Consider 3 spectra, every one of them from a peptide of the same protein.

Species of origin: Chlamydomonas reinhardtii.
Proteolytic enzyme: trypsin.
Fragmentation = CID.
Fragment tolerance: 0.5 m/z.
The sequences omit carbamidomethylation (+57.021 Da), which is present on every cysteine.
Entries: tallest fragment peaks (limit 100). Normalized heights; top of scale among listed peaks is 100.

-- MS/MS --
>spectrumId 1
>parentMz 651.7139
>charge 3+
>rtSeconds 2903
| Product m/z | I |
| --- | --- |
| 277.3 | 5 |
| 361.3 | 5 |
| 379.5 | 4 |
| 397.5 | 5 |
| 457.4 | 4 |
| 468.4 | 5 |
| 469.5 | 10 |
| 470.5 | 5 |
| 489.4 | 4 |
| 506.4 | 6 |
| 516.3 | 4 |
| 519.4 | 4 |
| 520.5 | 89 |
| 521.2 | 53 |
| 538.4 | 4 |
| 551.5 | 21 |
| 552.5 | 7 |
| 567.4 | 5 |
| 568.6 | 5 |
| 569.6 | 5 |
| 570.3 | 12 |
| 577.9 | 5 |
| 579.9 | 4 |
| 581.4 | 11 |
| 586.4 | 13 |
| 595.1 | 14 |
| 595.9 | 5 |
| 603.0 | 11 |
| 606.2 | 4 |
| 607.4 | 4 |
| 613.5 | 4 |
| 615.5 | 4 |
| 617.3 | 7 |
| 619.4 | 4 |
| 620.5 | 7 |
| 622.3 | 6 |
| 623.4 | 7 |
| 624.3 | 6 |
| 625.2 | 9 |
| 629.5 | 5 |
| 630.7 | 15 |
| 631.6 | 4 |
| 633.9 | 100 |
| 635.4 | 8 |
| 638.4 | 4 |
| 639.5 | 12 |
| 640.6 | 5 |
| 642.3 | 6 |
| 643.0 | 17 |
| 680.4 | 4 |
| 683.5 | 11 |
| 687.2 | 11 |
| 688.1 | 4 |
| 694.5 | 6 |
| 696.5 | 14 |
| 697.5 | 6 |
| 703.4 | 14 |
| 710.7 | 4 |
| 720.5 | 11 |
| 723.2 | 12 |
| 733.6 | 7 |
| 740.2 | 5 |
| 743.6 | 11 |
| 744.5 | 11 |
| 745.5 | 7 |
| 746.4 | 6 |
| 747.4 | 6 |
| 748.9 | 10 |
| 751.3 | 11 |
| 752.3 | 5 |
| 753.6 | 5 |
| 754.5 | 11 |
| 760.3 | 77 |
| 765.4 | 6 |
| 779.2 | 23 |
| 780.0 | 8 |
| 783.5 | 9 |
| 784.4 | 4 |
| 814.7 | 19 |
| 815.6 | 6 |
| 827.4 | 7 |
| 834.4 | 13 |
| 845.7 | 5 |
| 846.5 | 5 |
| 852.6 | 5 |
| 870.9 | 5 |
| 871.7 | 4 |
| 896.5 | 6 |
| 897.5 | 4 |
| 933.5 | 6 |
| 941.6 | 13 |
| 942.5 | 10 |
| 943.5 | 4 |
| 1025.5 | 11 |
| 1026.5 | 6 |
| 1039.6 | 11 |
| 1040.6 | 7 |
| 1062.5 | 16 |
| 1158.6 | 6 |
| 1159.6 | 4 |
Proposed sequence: DPLAALLAGHAAGVGAVPKPK, very strong
What each peak is:
* 469.5 = y4
* 551.5 = b12^2
* 581.4 = b6
* 595.1 = y13^2
* 630.7 = y14^2
* 639.5 = y6
* 640.6 = y6+i
* 687.2 = y15^2
* 694.5 = b7
* 696.5 = y7
* 697.5 = y7+i
* 743.6 = y16^2
* 765.4 = b8
* 779.2 = y17^2
* 814.7 = y18^2
* 834.4 = y9-H2O
* 852.6 = y9
* 941.6 = b10-H2O
* 942.5 = b10-H2O+i
* 1158.6 = b13
* 1159.6 = b13+i

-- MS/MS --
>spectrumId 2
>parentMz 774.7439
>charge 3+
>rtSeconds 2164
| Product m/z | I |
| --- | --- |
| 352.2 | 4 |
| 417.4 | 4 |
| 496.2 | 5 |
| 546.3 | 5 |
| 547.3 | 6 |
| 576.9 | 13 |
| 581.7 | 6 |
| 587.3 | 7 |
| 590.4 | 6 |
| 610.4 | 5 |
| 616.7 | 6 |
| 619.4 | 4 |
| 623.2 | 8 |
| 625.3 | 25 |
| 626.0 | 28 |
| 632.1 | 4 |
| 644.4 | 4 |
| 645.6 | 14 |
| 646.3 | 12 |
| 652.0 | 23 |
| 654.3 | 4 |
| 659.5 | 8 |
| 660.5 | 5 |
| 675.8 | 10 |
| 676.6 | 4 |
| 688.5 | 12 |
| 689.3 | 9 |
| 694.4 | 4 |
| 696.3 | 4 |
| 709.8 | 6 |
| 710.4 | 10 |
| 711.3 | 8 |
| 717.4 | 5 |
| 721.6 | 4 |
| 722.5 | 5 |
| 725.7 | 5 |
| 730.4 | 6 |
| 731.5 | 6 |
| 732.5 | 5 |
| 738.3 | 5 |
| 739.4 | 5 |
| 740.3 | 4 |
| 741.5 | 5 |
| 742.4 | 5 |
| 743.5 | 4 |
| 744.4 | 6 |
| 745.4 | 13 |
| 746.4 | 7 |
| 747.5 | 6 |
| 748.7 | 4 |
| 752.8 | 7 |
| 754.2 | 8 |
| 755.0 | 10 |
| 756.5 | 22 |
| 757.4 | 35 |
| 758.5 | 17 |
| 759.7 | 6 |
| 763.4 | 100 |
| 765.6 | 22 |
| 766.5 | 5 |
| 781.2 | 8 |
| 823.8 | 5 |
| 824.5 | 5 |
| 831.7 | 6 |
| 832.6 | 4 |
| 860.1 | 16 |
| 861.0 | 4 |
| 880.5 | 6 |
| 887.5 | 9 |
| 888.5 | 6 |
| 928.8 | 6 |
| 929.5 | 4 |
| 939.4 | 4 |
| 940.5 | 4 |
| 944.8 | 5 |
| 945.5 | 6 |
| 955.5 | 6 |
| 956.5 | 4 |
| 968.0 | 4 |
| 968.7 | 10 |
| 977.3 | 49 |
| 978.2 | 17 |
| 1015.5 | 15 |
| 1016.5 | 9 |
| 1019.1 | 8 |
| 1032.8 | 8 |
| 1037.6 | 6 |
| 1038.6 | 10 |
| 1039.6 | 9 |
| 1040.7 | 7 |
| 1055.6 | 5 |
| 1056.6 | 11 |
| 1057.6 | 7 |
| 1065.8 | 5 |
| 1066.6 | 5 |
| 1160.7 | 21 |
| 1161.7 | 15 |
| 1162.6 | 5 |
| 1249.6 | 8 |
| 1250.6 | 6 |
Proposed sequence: QLQPHGTPITPHQEVLELER, very strong
What each peak is:
* 352.2 = b3-H2O
* 546.3 = y4
* 576.9 = y9^2 or b11-H2O^2
* 625.3 = y10^2
* 652.0 = y17^3
* 659.5 = y5
* 675.8 = y11^2
* 745.4 = b7-NH3
* 746.4 = b7-NH3+i
* 860.1 = y15^2
* 887.5 = y7
* 888.5 = y7+i
* 977.3 = y17^2
* 1015.5 = y8
* 1016.5 = y8+i
* 1249.6 = y10
* 1250.6 = y10+i

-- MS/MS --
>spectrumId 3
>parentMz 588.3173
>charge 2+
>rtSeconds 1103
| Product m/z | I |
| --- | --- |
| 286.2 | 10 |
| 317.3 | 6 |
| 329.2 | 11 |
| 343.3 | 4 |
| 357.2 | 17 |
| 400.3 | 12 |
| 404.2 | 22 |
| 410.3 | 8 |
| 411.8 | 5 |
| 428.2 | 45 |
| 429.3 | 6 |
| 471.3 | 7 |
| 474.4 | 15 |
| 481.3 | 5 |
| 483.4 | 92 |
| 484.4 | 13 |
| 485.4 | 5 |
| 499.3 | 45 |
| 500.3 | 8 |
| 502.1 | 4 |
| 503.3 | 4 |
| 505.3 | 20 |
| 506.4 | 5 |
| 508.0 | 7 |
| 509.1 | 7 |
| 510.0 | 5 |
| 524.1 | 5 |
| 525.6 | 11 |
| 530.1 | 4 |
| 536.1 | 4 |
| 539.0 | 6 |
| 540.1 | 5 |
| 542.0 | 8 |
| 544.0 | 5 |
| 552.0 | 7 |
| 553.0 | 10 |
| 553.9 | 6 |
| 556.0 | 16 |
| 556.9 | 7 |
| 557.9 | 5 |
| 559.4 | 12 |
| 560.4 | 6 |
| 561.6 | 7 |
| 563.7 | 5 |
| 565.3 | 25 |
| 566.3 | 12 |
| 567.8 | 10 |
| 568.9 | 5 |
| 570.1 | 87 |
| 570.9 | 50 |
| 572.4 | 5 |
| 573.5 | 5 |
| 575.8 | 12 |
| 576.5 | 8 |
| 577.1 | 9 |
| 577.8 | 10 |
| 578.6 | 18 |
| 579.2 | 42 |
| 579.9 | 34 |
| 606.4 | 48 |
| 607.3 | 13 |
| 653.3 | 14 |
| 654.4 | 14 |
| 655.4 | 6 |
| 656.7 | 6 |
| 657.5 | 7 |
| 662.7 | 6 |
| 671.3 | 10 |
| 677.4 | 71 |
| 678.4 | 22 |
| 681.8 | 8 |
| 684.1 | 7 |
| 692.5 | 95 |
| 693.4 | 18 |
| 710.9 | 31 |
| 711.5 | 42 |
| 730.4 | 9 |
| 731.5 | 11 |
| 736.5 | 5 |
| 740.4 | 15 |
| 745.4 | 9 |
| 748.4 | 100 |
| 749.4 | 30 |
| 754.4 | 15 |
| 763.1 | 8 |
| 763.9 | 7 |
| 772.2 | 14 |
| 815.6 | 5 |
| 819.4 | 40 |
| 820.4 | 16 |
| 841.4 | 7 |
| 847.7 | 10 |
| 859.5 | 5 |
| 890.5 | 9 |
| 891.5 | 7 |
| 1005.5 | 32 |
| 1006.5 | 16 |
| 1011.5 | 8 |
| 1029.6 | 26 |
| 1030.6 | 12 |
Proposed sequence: VADAAAATTSAVK, very strong
What each peak is:
* 286.2 = b3
* 317.3 = y3
* 329.2 = a4
* 357.2 = b4
* 400.3 = a5
* 404.2 = y4
* 428.2 = b5
* 429.3 = b5+i
* 471.3 = a6
* 481.3 = b6-H2O
* 499.3 = b6
* 500.3 = b6+i
* 505.3 = y5
* 506.4 = y5+i
* 579.2 = parent-H2O^2
* 606.4 = y6
* 607.3 = y6+i
* 653.3 = b8-H2O
* 671.3 = b8
* 677.4 = y7
* 678.4 = y7+i
* 748.4 = y8
* 749.4 = y8+i
* 754.4 = b9-H2O
* 819.4 = y9
* 820.4 = y9+i
* 841.4 = b10-H2O
* 859.5 = b10
* 890.5 = y10
* 891.5 = y10+i
* 1005.5 = y11
* 1006.5 = y11+i
* 1011.5 = b12-H2O
* 1029.6 = b12
* 1030.6 = b12+i

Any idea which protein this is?
Enhancer of mRNA-decapping protein 4 C-terminal domain-containing protein (CHLRE_12g553100v5, A0A2K3D603).